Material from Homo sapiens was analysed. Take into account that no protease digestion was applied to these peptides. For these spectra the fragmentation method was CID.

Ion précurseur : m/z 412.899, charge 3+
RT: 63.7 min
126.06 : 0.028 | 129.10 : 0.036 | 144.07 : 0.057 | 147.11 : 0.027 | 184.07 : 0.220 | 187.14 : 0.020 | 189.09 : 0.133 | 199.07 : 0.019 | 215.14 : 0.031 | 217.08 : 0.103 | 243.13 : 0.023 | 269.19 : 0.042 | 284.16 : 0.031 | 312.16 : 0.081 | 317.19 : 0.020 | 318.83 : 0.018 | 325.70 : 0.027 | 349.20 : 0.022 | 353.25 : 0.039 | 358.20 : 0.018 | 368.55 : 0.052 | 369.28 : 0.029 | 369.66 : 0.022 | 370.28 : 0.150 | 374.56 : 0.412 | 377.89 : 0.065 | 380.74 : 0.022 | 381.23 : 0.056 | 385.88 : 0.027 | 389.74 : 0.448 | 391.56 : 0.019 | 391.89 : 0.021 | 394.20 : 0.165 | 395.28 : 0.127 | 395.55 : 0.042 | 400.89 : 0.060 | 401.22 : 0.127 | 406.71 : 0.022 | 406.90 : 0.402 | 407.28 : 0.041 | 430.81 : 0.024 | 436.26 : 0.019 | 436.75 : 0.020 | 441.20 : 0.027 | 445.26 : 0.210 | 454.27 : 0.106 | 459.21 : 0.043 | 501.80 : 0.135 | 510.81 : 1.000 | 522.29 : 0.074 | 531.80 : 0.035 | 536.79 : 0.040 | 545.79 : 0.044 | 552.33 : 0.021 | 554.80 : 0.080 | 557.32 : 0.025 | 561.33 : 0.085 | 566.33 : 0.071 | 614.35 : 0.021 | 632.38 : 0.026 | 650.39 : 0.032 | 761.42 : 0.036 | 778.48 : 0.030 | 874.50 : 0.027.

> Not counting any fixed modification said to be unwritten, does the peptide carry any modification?
No modifications to list.

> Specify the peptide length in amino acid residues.
10 residues in total.

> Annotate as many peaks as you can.
* 129.10 = y1-H2O
* 147.11 = y1
* 187.14 = internal TL-CO
* 189.09 = a2
* 199.07 = b2-H2O
* 215.14 = internal TL
* 217.08 = b2
* 243.13 = internal LE
* 312.16 = b3-H2O
* 317.19 = y5-NH3 2+
* 325.70 = y5 2+
* 349.20 = b6-H2O 2+
* 358.20 = b6 2+
* 374.56 = y9 3+
* 380.74 = y6-H2O 2+
* 381.23 = y6-NH3 2+
* 389.74 = y6 2+
* 406.71 = b7-H2O 2+
* 406.90 = p-H2O 3+
* 441.20 = b4-H2O
* 445.26 = y7-H2O 2+
* 454.27 = y7 2+
* 459.21 = b4
* 501.80 = y8-H2O 2+
* 510.81 = y8 2+
* 522.29 = y4
* 536.79 = b9-H2O 2+
* 545.79 = b9 2+
* 552.33 = y9-H2O 2+
* 561.33 = y9 2+
* 632.38 = y5-H2O
* 650.39 = y5
* 778.48 = y6

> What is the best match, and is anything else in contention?
DTLEKKDFLK - 99%